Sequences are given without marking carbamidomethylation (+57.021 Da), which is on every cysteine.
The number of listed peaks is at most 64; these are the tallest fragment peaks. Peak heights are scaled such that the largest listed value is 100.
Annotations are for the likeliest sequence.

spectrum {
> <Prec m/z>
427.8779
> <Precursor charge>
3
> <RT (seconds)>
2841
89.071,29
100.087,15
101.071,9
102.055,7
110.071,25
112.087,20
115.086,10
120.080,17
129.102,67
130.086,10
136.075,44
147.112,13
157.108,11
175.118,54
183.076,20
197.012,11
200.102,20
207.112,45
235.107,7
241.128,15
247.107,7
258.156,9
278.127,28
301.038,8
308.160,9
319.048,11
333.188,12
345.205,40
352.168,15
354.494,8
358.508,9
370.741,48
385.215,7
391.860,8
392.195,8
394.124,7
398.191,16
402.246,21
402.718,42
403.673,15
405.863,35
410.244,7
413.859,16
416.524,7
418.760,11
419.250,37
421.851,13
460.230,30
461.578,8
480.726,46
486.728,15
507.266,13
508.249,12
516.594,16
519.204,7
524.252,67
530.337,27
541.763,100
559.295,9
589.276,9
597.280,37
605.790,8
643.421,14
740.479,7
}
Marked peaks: 175.118 -> y1 | 345.205 -> y6++ | 402.718 -> y7++ | 460.230 -> y8++ | 541.763 -> y9++ | 605.790 -> y10++ | 200.102 -> b2 | 157.108 -> y1-H2O | 559.295 -> y5-NH3 | 597.280 -> y10-NH3++ | 183.076 -> b2-NH3 | 394.124 -> int. YDD | 101.071 -> Q immonium | 112.087 -> R-NH3 immonium | 136.075 -> Y immonium
Putative IDs:
#1 AQYDDIASRSR (0.99)
Mods: none
Elemental formula: C52H84N18O20
Calculated mass: 1280.6109 Da
Error: +0.7 ppm
Bonds covered: 6 of 10
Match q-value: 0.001
Observed mass: 1280.612 Da
Order taken from the database: I6-S10

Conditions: Species in the dataset: Homo sapiens and Mus musculus. Proteins were subjected to digestion with trypsin. MS used: Q Exactive.